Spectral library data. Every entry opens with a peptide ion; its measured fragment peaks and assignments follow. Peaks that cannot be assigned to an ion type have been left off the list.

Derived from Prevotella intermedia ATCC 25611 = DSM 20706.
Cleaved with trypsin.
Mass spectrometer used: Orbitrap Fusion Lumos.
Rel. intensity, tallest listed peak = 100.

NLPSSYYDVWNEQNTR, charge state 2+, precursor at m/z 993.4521
mz=136.075 | intensity=12 | ann=Y immonium
mz=157.097 | intensity=14 | ann=internal PS-CO
mz=167.081 | intensity=13 | ann=internal PS-H2O
mz=175.118 | intensity=12 | ann=y1
mz=185.092 | intensity=20 | ann=internal PS
mz=200.139 | intensity=76 | ann=a2
mz=223.107 | intensity=6 | ann=internal SY-CO
mz=228.134 | intensity=20 | ann=b2
mz=251.102 | intensity=9 | ann=internal SY
mz=254.113 | intensity=37 | ann=internal PSS-H2O
mz=272.124 | intensity=20 | ann=internal PSS
mz=276.166 | intensity=9 | ann=y2
mz=325.187 | intensity=11 | ann=b3
mz=390.209 | intensity=9 | ann=y3
mz=435.188 | intensity=12 | ann=internal PSSY
mz=442.161 | intensity=4 | ann=internal YYD
mz=486.196 | intensity=6 | ann=internal NEQN
mz=501.242 | intensity=5 | ann=y4-NH3
mz=518.268 | intensity=23 | ann=y4
mz=529.192 | intensity=6 | ann=internal SYYD
mz=598.253 | intensity=7 | ann=internal PSSYY
mz=647.311 | intensity=21 | ann=y5
mz=713.278 | intensity=26 | ann=internal PSSYYD
mz=761.352 | intensity=55 | ann=y6
mz=879.891 | intensity=12 | ann=y14++
mz=880.388 | intensity=17 | ann=y14++ 13C
mz=930.409 | intensity=9 | ann=y7-NH3
mz=947.432 | intensity=100 | ann=y7
mz=1029.481 | intensity=5 | ann=y8-NH3
mz=1046.501 | intensity=71 | ann=y8
mz=1143.508 | intensity=5 | ann=y9-H2O
mz=1144.501 | intensity=6 | ann=y9-NH3
mz=1161.527 | intensity=66 | ann=y9
mz=1324.589 | intensity=78 | ann=y10
mz=1487.651 | intensity=30 | ann=y11
mz=1574.685 | intensity=34 | ann=y12
mz=1661.714 | intensity=25 | ann=y13
mz=1758.765 | intensity=53 | ann=y14
ID confidence: 0.99